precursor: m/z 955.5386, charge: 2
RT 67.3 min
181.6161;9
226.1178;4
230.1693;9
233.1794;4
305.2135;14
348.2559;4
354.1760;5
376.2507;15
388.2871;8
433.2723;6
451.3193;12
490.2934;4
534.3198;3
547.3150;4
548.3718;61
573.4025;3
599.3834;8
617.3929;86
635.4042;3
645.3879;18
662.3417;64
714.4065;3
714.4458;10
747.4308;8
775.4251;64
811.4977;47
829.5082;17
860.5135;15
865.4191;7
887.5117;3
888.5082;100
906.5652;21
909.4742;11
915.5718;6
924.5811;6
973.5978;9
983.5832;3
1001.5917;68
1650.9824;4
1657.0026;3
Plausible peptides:
- [TMTpro]-AGGGDLLLPPS[Phospho]PK[TMTpro], confident, 99%
Modifications: a TMTpro tag on the N-terminus, phosphorylation on S11 and a TMTpro tag on K13 | Cleavages seen: 10 of 12 | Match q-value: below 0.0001 | Precursor neutral mass: 1909.063 Da | Residues the ladder does not order: P9-S11
Annotation:
181.6161;9 ?
226.1178;4 ?
230.1693;9 ?
233.1794;4 ?
305.2135;14 whole tag
348.2559;4 a1
354.1760;5 ?
376.2507;15 b1
388.2871;8 ?
433.2723;6 b2
451.3193;12 y1
490.2934;4 b3
534.3198;3 ?
547.3150;4 b4
548.3718;61 y2
573.4025;3 ?
599.3834;8 ?
617.3929;86 y3-H3PO4
635.4042;3 ?
645.3879;18 ?
662.3417;64 b5
714.4065;3 ?
714.4458;10 y4-H3PO4
747.4308;8 a6
775.4251;64 b6
811.4977;47 y5-H3PO4
829.5082;17 ?
860.5135;15 a7
865.4191;7 ?
887.5117;3 ?
888.5082;100 b7
906.5652;21 ?
909.4742;11 y5
915.5718;6 ?
924.5811;6 y6-H3PO4
973.5978;9 a8
983.5832;3 b8-H2O
1001.5917;68 b8
1650.9824;4 ?
1657.0026;3 ?

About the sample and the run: Biological source: Homo sapiens. The sample: strain: RPE1; material: cells; tmt mix: wild type and Cdh1 mutant, barasertib and untreated. Protein digestion was performed with trypsin. The instrument was Orbitrap Eclipse, and the fragmentation method was HCD.